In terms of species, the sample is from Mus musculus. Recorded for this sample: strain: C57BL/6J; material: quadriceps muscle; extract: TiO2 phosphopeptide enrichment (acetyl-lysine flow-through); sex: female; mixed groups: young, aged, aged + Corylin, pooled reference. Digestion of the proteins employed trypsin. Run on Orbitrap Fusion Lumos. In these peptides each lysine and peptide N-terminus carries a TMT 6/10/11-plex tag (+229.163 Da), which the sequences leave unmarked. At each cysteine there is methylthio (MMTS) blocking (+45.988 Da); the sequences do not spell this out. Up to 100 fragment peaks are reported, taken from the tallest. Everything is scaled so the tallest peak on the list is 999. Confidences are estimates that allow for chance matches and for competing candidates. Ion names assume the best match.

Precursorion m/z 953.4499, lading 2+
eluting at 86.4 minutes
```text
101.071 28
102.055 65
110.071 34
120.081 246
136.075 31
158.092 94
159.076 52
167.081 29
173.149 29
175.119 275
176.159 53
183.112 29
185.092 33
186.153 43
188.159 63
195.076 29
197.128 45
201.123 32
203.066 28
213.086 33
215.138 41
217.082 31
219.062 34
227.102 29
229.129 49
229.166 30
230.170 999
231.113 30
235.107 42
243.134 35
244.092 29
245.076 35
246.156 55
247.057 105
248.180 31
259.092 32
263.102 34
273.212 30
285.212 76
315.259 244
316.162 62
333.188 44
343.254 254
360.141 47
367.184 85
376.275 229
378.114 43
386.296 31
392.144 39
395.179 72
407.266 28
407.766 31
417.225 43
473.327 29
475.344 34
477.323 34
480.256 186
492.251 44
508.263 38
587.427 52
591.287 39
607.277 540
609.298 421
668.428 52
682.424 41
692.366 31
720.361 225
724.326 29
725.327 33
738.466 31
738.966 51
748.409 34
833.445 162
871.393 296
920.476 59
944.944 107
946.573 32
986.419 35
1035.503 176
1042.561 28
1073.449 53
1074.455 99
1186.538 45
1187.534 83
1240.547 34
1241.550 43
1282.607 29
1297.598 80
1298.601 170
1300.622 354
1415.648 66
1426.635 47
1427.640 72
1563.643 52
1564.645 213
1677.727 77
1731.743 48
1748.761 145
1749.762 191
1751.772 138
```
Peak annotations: tag ion (230.17) | b3 (607.28) | y5 (609.30) | y7 (871.39) | y1 (175.12) | b1 (343.25) | immonium F (120.08) | a1 (315.26) | b4 (720.36) | y4 (480.26) | b7 (1035.50) | b5 (833.45) | precursor-NH3^2+ (944.94) | y1-NH3 (158.09) | b9 (1297.60) | b10 13C (1427.64) | immonium E (102.06) | y3-NH3 (316.16) | b6 (920.48) | y2 (246.16) | y9 (1073.45) | y13 (1563.64) | int SA (159.08) | y2-NH3 (229.13) | b10 (1426.64) | y10 (1186.54) | b2 (492.25) | y3 (333.19) | int CDL (378.11) | int FS (235.11) | int FDE (392.14) | y5-H2O (591.29) | int DE (245.08) | y8 (986.42) | int DF (263.10) | int LS (201.12) | a4 (692.37) | int DE-CO (217.08) | int LS-H2O (183.11) | y6 (724.33) | int SD (203.07)
Match: ICDLLSDFDEFSAR [99%]
Mods: only the fixed ones
Chemical formula: C80[13C]4H129N18[15N]O27S2
Monoisotopic mass: 1904.8851 Da
Intensity explained: 60%
From protein: Adenylosuccinate synthetase isozyme 1 (Adss1, P28650)
Protein positions: 182-195
Neutral mass: 1904.885 Da